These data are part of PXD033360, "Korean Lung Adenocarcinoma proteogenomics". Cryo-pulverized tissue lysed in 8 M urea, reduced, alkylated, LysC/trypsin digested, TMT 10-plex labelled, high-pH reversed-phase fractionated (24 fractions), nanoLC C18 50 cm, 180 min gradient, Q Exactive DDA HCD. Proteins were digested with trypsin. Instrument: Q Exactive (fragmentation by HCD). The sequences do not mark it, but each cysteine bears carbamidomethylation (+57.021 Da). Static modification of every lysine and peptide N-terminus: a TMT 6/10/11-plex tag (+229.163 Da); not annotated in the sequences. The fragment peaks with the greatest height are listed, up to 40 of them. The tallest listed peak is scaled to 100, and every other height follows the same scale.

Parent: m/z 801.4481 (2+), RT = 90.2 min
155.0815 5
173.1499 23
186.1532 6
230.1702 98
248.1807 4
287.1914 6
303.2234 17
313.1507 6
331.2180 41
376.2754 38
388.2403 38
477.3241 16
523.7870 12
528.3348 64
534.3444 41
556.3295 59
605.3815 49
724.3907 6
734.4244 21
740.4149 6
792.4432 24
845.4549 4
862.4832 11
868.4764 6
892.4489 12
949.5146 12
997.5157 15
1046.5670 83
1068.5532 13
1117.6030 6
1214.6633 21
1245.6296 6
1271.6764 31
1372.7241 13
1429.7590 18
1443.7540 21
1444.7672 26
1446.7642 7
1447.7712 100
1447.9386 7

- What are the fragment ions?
  * 376.2754 = y1+
* 477.3241 = y2+
* 534.3444 = y3+
* 605.3815 = y4+
* 734.4244 = y5+
* 862.4832 = y6+
* 949.5146 = y7+
* 1046.5670 = y8+
* 523.7870 = y8++
* 1117.6030 = y9+
* 1214.6633 = y10+
* 1271.6764 = y11+
* 331.2180 = b1+
* 388.2403 = b2+
* 556.3295 = b4+
* 740.4149 = b6+
* 868.4764 = b7+
* 997.5157 = b8+
* 1068.5532 = b9+
* 845.4549 = y6-NH3+
* 303.2234 = a1+
* 528.3348 = a4+
* 792.4432 = precursor-H2O++
* 155.0815 = internal GP
* 313.1507 = internal PSQ
* 230.1702 = intact tag

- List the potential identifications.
  1. TGPAPSQEAGTK [99%]